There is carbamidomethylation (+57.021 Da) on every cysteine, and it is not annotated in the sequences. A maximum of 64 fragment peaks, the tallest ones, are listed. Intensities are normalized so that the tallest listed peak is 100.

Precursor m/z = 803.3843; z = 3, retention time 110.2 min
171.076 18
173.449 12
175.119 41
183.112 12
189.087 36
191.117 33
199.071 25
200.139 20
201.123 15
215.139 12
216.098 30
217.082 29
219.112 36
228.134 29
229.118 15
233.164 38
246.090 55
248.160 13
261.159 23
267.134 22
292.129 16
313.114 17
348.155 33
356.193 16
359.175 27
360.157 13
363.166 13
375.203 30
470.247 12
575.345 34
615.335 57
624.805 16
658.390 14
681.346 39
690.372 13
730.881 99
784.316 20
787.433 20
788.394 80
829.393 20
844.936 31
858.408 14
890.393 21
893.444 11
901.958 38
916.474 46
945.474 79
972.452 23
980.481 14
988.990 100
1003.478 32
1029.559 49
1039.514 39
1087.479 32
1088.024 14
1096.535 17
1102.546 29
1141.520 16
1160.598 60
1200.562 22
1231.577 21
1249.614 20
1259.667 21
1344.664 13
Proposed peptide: DTNTSSNLDVINSEVEDMIRR
Certainty: 99%
Mods: none
Formula: C96H162N30O40S
Precursor mass error: +1.1 ppm
Bonds covered: 13 of 20
Organism: Fusobacterium nucleatum
Neutral mass: 2407.131 Da
Fragment ions: 988.99 [y17^2] | 730.88 [y12^2] | 788.39 [y13^2] | 945.47 [y16^2] | 175.12 [y1] | 1039.51 [y18^2] | 681.35 [y11^2] | 901.96 [y15^2] | 189.09 [a2] | 575.35 [y4] | 844.94 [y14^2] | 216.10 [internal TN] | 217.08 [b2] | 228.13 [internal NL] | 199.07 [b2-H2O] | 1231.58 [y10-NH3] | 200.14 [internal NL-CO] | 1096.54 [y19^2] | 313.11 [b3-H2O] | 624.81 [y10^2] | 201.12 [internal LD-CO] | 229.12 [internal LD] | 1088.02 [y19-NH3^2] | 980.48 [y17-NH3^2] | 360.16 [internal DMI] | 690.37 [y5] | 1344.66 [y11-NH3] | 893.44 [y15-NH3^2]

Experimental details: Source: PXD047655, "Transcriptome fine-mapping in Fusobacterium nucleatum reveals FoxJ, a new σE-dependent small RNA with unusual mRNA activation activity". Origin (species): Fusobacterium nucleatum subsp. nucleatum ATCC 23726. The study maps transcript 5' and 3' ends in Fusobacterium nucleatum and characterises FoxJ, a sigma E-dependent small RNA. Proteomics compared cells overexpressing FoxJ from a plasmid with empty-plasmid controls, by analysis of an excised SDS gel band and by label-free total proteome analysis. Recorded for this sample: strain: ATCC 23726; material: cells; genome: NZ_CP028109.1. The peptides come from proteins digested with trypsin. Instrument: Orbitrap Fusion, HCD.